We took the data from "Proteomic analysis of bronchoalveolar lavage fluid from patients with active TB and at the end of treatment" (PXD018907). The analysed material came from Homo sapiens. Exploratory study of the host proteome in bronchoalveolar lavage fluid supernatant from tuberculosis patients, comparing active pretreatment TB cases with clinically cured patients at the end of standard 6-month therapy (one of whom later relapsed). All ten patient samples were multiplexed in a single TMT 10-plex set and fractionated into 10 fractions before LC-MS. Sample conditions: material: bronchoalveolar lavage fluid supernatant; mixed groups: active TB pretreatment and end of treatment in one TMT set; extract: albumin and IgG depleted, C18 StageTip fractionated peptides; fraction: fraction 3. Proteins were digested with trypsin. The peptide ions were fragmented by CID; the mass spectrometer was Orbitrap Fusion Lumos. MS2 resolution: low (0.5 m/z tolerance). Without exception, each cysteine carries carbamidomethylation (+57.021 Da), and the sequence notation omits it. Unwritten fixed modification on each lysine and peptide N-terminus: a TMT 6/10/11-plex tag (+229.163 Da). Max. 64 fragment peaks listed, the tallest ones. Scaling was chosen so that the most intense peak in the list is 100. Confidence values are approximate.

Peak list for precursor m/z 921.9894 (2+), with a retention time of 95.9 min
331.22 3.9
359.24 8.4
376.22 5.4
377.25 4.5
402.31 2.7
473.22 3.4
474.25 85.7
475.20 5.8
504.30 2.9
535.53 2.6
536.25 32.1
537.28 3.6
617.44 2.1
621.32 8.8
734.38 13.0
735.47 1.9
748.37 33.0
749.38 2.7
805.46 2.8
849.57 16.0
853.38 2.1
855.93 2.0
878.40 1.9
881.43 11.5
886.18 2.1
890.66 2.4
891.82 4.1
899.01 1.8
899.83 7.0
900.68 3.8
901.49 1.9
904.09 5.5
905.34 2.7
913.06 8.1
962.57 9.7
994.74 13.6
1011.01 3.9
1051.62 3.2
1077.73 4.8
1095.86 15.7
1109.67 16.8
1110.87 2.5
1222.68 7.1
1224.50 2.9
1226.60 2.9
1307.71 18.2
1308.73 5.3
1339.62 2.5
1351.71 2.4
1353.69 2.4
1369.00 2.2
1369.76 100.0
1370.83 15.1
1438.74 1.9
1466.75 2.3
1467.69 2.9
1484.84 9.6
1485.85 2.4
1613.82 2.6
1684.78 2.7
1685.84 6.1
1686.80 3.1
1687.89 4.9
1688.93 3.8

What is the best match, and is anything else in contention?
FIEDTEMMIGAK
Probability: 99%
Close rivals: none in contention

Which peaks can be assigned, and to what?
376.22 is y1 +K, 504.30 is y3 +GA, 617.44 is y4 +I, 748.37 is y5 +M, 1109.67 is y8 +TEM, 1224.50 is y9 +D, 1353.69 is y10 +E, 1466.75 is y11 +I, 734.38 is b4, 1226.60 is b8, 1339.62 is b9 +I, 1467.69 is b11 +GA, 359.24 is y1-NH3, 913.06 is prec-H2O++, 735.47 is b4 isotope, 749.38 is y5 isotope, 1110.87 is y8 isotope

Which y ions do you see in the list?
y1, y3, y4, y5, y8, y9, y10 and y11.

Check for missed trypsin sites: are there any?
Missed cleavages: none.